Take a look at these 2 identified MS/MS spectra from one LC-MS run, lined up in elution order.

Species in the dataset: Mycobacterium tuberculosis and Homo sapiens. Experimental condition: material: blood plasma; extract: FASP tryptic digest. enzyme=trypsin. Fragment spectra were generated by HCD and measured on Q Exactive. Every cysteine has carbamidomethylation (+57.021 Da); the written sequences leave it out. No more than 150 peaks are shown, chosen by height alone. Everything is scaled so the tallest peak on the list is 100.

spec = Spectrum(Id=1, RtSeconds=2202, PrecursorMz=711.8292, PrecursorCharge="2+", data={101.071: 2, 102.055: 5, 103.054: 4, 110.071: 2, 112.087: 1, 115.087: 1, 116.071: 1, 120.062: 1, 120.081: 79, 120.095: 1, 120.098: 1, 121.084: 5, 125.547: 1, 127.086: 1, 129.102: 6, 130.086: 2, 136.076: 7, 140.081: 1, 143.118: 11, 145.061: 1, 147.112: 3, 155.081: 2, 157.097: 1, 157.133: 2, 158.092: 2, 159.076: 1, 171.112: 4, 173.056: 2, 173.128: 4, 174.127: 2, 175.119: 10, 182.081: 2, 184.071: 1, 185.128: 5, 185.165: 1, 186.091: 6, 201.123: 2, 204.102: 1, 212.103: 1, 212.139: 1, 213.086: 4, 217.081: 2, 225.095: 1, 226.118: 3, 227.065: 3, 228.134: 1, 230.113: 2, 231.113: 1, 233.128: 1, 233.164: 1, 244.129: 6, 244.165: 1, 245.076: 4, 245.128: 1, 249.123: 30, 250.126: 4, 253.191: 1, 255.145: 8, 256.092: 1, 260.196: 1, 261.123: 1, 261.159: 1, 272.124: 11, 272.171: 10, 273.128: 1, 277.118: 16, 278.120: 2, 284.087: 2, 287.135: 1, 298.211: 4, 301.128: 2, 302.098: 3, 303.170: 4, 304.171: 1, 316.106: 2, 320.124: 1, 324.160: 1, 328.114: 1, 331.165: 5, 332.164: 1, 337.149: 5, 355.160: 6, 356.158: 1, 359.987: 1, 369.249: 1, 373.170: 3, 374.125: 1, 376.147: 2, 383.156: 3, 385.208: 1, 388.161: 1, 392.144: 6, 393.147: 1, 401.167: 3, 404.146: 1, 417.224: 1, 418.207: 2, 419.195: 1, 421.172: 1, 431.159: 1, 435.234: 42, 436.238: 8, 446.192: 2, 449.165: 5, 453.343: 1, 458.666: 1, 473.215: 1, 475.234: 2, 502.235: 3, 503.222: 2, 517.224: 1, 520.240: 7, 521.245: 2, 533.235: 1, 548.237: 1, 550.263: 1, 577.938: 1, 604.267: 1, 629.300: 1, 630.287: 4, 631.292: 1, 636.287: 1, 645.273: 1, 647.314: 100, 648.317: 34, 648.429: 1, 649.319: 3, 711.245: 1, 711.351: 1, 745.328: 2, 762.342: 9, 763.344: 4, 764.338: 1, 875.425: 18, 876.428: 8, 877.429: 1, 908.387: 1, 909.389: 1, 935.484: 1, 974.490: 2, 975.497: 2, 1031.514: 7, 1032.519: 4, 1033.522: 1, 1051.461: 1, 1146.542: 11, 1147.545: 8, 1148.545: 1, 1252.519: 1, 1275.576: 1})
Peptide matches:
- FEDGVLDPDYPR	almost certain, 99%
PTMs: none
Error: -1.7 ppm
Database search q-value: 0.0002
Organism: Homo sapiens
Residues whose order the peaks leave open: none
Interpreted peaks:
175.119	y1
272.171	y2
435.234	y3
550.263	y4
647.314	y5
762.342	y6
875.425	y7
974.490	y8
1031.514	y9
1146.542	y10
1275.576	y11
277.118	b2
392.144	b3
449.165	b4
548.237	b5
158.092	y1-NH3
255.145	y2-NH3
417.224	y3-H2O
418.207	y3-NH3
533.235	y4-NH3
629.300	y5-H2O
630.287	y5-NH3
431.159	b4-H2O
249.123	a2
421.172	a4
520.240	a5
129.102	int GV-CO
145.061	int DG-CO
157.097	int GV
173.056	int DG
213.086	int DP
217.081	int ED-CO
227.065	int ED-H2O
233.128	int YP-CO
245.076	int ED
261.123	int YP
272.124	int DGV
284.087	int EDG-H2O
302.098	int EDG
328.114	int DPD
376.147	int PDY
385.208	int DGVL
401.167	int EDGV
102.055	imm E
112.087	imm R-NH3
120.081	imm F
136.076	imm Y
121.084	imm F 13C
250.126	a2 13C
273.128	int DGV 13C
278.120	b2 13C
393.147	b3 13C
436.238	y3 13C
521.245	a5 13C
631.292	y5-NH3 13C
648.317	y5 13C
649.319	y5 13C2
763.344	y6 13C
876.428	y7 13C
877.429	y7 13C2
975.497	y8 13C
1032.519	y9 13C
1033.522	y9 13C2
1147.545	y10 13C
1148.545	y10 13C2

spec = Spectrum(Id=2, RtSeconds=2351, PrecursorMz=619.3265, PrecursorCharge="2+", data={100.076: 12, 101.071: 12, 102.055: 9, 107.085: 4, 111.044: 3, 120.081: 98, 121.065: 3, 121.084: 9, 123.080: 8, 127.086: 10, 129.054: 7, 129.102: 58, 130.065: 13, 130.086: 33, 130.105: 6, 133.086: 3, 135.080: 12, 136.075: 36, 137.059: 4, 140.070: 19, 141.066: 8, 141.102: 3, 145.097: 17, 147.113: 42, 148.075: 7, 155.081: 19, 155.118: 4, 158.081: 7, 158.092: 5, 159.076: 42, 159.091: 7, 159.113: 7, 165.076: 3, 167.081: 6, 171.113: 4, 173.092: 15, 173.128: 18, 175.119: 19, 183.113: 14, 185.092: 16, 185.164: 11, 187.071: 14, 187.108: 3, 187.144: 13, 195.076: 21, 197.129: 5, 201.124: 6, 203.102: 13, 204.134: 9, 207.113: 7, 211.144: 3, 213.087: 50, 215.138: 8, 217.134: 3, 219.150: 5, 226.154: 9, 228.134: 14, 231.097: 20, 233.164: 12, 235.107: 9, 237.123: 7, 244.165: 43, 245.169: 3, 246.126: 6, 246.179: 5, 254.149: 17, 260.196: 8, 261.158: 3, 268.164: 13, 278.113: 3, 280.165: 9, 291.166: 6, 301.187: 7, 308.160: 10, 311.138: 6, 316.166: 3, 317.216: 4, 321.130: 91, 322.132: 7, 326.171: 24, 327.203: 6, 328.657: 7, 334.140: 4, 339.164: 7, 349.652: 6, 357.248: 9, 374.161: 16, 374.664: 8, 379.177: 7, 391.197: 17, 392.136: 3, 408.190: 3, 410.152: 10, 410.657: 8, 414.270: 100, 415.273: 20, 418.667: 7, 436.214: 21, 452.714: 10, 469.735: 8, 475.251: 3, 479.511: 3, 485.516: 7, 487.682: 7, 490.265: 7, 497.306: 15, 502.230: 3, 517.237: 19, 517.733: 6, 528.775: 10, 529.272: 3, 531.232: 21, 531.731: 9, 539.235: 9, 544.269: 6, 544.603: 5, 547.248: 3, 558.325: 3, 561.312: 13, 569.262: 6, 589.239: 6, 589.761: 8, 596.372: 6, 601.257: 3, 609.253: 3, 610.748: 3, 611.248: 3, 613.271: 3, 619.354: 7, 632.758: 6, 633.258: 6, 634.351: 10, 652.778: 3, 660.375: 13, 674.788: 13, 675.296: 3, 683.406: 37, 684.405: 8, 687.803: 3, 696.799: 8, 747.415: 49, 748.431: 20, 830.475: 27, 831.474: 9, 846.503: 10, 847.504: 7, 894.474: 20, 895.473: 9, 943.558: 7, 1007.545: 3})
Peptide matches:
- ETLFSVM[+15.9949]PGLK	almost certain, 99%
PTMs: oxidation on M7
Error: -3.2 ppm
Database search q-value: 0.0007
Organism: Homo sapiens
Residues whose order the peaks leave open: E1-T2, F4-S5
Interpreted peaks:
147.113	y1
260.196	y2
317.216	y3
414.270	y4
561.312	y5
660.375	y6
894.474	y8
231.097	b2
129.102	y1-H2O
130.086	y1-NH3
497.306	y5-CH4SO
596.372	y6-CH4SO
683.406	y7-CH4SO
830.475	y8-CH4SO
943.558	y9-CH4SO
213.087	b2-H2O
326.171	b3-H2O
102.055	a1
203.102	a2
268.164	int PGL
334.140	int SVM[+15.9949]
120.081	imm F
121.084	imm F 13C
130.105	y1-H2O 13C
415.273	y4 13C
684.405	y7-CH4SO 13C
831.474	y8-CH4SO 13C
895.473	y8 13C